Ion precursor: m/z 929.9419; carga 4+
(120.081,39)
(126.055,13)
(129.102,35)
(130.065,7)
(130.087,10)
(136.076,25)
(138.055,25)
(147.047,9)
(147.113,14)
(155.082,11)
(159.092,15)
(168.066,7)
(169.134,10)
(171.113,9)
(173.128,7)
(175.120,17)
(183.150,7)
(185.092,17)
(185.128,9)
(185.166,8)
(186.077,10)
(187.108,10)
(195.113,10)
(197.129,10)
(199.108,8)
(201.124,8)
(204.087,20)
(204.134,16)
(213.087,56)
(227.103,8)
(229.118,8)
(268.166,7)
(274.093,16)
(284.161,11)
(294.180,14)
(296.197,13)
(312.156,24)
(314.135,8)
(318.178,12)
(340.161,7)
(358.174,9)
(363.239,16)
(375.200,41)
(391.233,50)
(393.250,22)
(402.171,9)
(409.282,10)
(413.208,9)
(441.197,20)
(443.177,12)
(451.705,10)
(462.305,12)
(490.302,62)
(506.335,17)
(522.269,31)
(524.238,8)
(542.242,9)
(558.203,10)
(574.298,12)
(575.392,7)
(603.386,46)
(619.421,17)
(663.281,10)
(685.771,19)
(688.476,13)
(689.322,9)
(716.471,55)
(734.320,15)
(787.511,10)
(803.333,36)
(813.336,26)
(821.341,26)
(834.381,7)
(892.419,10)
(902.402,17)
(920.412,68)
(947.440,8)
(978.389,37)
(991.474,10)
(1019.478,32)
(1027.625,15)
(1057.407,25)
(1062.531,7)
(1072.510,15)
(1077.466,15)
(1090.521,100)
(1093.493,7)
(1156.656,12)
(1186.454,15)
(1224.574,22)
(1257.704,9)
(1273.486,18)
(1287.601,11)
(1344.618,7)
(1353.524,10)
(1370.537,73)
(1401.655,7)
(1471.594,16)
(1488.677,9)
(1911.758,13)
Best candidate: KC[Carbamidomethyl]SGTEASVVAPPPVVLLPDVETPSEEDC[Carbamidomethyl]MFGNGK, probability 0.99
Modified residues: carbamidomethylation on C2 and carbamidomethylation on C29
Formula: C159H254N40O56S3
Theoretical neutral mass: 3715.7420 Da
Error: -0.9 ppm
Bonds covered: 18 of 34
Protein: Plasminogen (PLG, P00747)
Protein positions: 453-487
Neutral mass: 3715.738 Da
Stretches of unproven order: K1-E6, P12-L18, P19-E22, E27-D28, C29-M30
Assignments: 120.081: immonium F; 129.102: y1-H2O; 130.087: y1-NH3; 147.113: y1; 169.134: internal PV-CO; 171.113: internal VA; 185.092: internal PS; 187.108: y2-NH3; 195.113: internal PP; 197.129: internal PV; 199.108: internal TP; 201.124: internal VE-CO; 204.134: y2; 213.087: internal PD; 229.118: internal VE; 268.166: internal VAP; 294.180: internal PPV; 296.197: internal PVV; 312.156: internal PDV; 314.135: internal PSE; 318.178: y3; 358.174: y4-NH3; 375.200: y4; 391.233: internal PPPV; 393.250: internal PPVV; 402.171: b8-H2O++; 409.282: internal PVVL; 441.197: internal PDVE; 443.177: internal PSEE; 451.705: b9-H2O++; 490.302: internal PPPVV; 506.335: internal PPVVL; 522.269: y5; 558.203: internal PSEED; 603.386: internal PPPVVL; 619.421: internal PPVVLL; 663.281: b6; 685.771: y12++; 734.320: b7; 803.333: b8-H2O; 813.336: y7; 821.341: b8; 892.419: a9; 902.402: b9-H2O; 920.412: b9; 1019.478: b10; 1057.407: y9; 1062.531: a11; 1072.510: b11-H2O; 1090.521: b11; 1186.454: y10; 1273.486: y11; 1353.524: y12-NH3; 1370.537: y12; 1471.594: y13; 1911.758: y17

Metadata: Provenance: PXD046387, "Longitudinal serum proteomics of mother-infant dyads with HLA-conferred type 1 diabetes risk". Taxonomy: Homo sapiens. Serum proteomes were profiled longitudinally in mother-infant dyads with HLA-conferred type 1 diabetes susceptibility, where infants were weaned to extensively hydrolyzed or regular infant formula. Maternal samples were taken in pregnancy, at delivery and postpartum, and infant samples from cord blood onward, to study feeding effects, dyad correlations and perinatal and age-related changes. Sample conditions: material: serum; clinical group: HLA-conferred type 1 diabetes risk; time: time of delivery. Cleaved with trypsin. The peptide ions were fragmented by HCD; the mass spectrometer was Q Exactive HF.